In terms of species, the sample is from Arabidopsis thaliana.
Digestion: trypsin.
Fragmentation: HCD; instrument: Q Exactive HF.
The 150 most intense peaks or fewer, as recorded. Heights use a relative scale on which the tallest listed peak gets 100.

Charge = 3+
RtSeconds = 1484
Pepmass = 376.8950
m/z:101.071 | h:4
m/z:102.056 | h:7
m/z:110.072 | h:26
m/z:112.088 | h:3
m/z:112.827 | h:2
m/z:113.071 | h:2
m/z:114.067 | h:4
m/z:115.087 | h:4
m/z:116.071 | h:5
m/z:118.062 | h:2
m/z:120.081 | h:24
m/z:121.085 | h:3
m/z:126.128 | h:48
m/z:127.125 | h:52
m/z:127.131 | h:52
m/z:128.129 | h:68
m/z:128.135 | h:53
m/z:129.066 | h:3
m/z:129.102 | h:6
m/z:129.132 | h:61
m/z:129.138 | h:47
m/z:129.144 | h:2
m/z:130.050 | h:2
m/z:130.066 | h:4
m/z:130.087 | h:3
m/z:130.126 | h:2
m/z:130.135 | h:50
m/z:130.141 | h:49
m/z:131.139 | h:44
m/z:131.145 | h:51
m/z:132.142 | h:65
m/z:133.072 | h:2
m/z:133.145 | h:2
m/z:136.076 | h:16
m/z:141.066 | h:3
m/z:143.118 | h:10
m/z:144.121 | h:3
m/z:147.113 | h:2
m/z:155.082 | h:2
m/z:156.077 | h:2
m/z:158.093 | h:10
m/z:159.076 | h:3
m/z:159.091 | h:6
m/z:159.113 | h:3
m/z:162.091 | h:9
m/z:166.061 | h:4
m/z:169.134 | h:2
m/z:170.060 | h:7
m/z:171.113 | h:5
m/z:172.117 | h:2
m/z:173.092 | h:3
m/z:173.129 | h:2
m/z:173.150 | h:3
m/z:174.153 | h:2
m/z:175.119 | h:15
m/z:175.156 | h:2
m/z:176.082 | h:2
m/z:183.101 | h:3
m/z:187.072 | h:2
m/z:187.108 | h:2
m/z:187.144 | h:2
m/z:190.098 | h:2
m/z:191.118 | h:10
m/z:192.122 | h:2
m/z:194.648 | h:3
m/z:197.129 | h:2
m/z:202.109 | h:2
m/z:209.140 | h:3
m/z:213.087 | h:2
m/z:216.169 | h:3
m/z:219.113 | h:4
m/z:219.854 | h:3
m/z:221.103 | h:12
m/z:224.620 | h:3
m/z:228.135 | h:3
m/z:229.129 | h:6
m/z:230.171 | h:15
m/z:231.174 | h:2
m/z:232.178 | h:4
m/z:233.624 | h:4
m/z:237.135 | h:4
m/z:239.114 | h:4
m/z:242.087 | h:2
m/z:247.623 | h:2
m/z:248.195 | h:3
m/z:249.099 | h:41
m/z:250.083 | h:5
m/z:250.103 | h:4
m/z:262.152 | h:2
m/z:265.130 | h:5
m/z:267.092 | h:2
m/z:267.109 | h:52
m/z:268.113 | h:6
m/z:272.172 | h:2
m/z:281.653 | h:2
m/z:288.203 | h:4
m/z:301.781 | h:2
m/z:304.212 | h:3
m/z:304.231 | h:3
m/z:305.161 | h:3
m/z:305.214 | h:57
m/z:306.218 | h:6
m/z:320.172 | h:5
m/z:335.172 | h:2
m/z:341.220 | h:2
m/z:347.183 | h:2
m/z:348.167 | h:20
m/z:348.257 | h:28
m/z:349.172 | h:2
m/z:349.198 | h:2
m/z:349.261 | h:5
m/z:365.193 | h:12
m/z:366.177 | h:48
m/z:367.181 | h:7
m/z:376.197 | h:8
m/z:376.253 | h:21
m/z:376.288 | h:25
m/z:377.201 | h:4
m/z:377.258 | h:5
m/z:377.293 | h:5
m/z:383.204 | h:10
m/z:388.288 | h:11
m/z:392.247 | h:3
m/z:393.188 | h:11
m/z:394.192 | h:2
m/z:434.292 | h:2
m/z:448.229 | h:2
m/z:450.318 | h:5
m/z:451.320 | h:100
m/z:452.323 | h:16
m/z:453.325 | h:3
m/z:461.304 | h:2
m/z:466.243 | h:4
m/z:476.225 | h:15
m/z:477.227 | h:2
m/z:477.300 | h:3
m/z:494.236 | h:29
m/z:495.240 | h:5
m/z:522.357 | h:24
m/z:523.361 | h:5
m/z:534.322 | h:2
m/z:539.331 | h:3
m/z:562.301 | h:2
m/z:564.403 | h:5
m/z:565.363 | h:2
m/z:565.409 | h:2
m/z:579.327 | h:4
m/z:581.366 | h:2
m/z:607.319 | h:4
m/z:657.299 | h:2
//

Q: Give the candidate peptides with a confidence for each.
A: EHVQLAK[+304.2071], 95%

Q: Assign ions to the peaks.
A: 101.071 [imm(Q)], 102.056 [a1], 110.072 [imm(H)], 126.128 [reporter], 127.125 [reporter], 127.131 [reporter], 128.129 [reporter], 128.135 [reporter], 129.132 [reporter], 129.138 [reporter], 129.144 [reporter], 130.135 [reporter], 130.141 [reporter], 131.139 [reporter], 131.145 [reporter], 132.142 [reporter], 133.145 [reporter], 209.140 [internal HV-CO], 228.135 [internal VQ], 237.135 [internal HV], 239.114 [a2], 247.623 [b4++], 249.099 [b2-H2O], 250.103 [b2-H2O 13C], 267.109 [b2], 268.113 [b2 13C], 305.214 [cleaved tag], 306.218 [cleaved tag 13C], 341.220 [internal VQL], 348.167 [b3-H2O], 349.172 [b3-H2O 13C], 365.193 [internal HVQ], 366.177 [b3], 367.181 [b3 13C], 434.292 [y1-NH3], 451.320 [y1], 452.323 [y1 13C], 453.325 [y1 13C2], 466.243 [a4], 476.225 [b4-H2O], 477.227 [b4-H2O 13C], 494.236 [b4], 495.240 [b4 13C], 522.357 [y2], 523.361 [y2 13C], 579.327 [a5], 607.319 [b5]

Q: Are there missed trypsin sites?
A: None.

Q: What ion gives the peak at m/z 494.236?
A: m/z 494.236: b4, the first 4 residues (EHVQ), charge 1+.